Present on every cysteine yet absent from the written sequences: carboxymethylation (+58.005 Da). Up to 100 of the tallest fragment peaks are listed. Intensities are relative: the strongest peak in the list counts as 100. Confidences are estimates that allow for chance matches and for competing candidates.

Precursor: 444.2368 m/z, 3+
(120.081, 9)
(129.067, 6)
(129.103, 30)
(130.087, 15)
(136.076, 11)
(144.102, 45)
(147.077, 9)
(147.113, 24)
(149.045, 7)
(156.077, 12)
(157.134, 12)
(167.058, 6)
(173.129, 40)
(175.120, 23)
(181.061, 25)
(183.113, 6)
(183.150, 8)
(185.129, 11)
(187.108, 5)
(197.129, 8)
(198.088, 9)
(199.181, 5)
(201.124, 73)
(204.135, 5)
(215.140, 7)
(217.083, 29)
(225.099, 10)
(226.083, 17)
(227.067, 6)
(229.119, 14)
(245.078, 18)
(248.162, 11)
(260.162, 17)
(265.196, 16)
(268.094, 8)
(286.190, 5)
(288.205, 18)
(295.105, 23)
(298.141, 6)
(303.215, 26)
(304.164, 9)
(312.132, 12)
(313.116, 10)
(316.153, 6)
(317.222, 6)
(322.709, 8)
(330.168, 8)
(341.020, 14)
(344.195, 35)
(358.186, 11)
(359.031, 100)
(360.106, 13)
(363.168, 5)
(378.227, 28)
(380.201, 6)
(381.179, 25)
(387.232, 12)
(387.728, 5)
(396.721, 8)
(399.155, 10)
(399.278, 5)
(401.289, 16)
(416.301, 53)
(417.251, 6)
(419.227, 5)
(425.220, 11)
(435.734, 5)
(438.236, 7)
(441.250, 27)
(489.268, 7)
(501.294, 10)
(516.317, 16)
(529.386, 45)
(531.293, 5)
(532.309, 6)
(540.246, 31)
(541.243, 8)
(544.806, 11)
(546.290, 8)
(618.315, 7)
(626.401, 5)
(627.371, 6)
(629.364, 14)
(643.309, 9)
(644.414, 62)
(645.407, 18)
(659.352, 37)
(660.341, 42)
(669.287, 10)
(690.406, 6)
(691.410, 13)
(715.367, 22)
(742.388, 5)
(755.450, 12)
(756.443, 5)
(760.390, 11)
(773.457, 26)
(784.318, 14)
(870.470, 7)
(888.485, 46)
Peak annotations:
147.113,y_1
303.215,y_2
416.301,y_3
529.386,y_4
265.196,y_4 2+
644.414,y_5
322.709,y_5 2+
773.457,y_6
387.232,y_6 2+
888.485,y_7
501.294,y_8 2+
544.806,y_9 2+
129.103,y_1-H2O
130.087,y_1-NH3
286.190,y_2-NH3
399.278,y_3-NH3
626.401,y_5-H2O
755.450,y_6-H2O
378.227,y_6-H2O 2+
870.470,y_7-H2O
225.099,b_2-H2O
226.083,b_2-NH3
312.132,b_3-H2O
313.116,b_3-NH3
425.220,b_4-H2O
540.246,b_5-H2O
669.287,b_6-H2O
784.318,b_7-H2O
438.236,precursor-H2O 3+
298.141,internal-SLD-H2O
316.153,internal-SLD
360.106,internal-DED
Match: QNSLDEDLIRK - 99%
Mods: none; Molecular formula: C55H95N17O21; Calculated monoisotopic mass: 1329.6888 Da; Mass error: -0.2 ppm; Intensity explained: 36%; Backbone bonds with an ion: 9 of 10; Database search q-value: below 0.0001; Observed mass: 1329.689 Da; Stretches of unproven order: Q1-N2

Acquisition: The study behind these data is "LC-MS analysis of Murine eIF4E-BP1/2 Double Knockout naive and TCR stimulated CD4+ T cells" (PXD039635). Taxon: Mus musculus. Experimental condition: material: CD4+ T cells. Proteins were digested with trypsin. Run on Orbitrap Fusion.